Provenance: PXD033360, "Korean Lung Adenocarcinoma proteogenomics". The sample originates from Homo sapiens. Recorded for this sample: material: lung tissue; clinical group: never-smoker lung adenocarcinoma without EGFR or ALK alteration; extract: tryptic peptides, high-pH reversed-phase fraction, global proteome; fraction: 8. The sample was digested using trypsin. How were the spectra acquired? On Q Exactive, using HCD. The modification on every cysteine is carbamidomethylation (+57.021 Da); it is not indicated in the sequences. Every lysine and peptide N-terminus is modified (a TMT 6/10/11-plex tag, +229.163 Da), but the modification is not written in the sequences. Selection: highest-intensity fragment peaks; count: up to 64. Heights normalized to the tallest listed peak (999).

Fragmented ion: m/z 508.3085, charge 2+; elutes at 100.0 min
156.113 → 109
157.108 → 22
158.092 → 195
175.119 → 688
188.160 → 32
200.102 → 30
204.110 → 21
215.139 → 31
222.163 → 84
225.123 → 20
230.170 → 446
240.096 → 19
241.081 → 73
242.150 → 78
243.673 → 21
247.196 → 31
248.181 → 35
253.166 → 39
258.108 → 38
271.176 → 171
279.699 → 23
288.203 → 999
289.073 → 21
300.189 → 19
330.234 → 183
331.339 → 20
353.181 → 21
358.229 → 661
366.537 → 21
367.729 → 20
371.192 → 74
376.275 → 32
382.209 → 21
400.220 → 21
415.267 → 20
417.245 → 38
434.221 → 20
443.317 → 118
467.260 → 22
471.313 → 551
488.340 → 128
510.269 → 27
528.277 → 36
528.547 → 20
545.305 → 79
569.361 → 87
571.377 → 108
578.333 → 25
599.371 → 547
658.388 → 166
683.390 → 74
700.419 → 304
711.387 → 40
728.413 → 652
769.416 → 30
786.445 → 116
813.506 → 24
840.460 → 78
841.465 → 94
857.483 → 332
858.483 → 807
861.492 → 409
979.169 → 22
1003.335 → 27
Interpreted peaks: {"y1 +R": 175.119, "y2 +L": 288.203, "y3 +E": 417.245, "y4 +Q": 545.305, "y5 +L": 658.388, "b2 +AG": 358.229, "b3 +L": 471.313, "b4 +Q": 599.371, "b5 +E": 728.413, "y1-H2O": 157.108, "y1-NH3": 158.092, "y2-NH3": 271.176, "y3-NH3": 400.220, "y4-NH3": 528.277, "b5-NH3": 711.387, "a2": 330.234, "a3": 443.317, "a4": 571.377, "a5": 700.419, "internal QE-H2O": 240.096, "internal LQ": 242.150, "internal QE": 258.108, "internal LQE-H2O": 353.181, "internal LQE": 371.192, "whole tag": 230.170}
Sequence: AGLQELR (confidence 0.95)
Error: -0.0 ppm; Bonds covered: 5 of 6; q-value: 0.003; Observed mass: 1014.602 Da; Order not shown by the fragments: A1-G2